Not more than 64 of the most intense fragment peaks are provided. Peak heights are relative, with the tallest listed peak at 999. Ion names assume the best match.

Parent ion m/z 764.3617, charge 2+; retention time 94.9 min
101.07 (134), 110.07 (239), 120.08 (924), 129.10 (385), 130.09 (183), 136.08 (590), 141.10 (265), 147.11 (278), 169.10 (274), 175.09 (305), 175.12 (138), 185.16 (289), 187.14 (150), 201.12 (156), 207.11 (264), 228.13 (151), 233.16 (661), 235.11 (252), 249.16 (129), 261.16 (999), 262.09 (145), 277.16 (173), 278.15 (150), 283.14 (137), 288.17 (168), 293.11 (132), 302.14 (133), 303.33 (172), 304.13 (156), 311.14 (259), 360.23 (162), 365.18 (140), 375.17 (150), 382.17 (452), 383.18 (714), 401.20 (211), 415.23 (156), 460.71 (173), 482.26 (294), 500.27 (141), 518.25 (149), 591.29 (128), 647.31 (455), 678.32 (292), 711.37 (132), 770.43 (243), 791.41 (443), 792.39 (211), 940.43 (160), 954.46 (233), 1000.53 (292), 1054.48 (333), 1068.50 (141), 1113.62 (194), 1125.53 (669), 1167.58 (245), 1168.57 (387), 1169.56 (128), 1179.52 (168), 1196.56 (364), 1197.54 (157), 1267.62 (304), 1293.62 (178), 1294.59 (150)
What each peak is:
175.12,y1 +R
591.29,y4 +TWE
678.32,y5 +S
791.41,y6 +L
954.46,y7 +Y
1068.50,y8 +N
1125.53,y9 +G
1196.56,y10 +A
1293.62,y11 +P
647.31,y11++
235.11,b2 +FS
1179.52,y10-NH3
207.11,a2
120.08,imm F
136.08,imm Y
Top hit: FSPAGNYLSTWER
Assignment confidence: confident
Modified residues: none | Theoretical neutral mass: 1526.7154 Da | Error: -4.3 ppm | Explained intensity: 31% | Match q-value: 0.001

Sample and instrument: The proteins were cleaved with trypsin. Method used for fragmentation: HCD.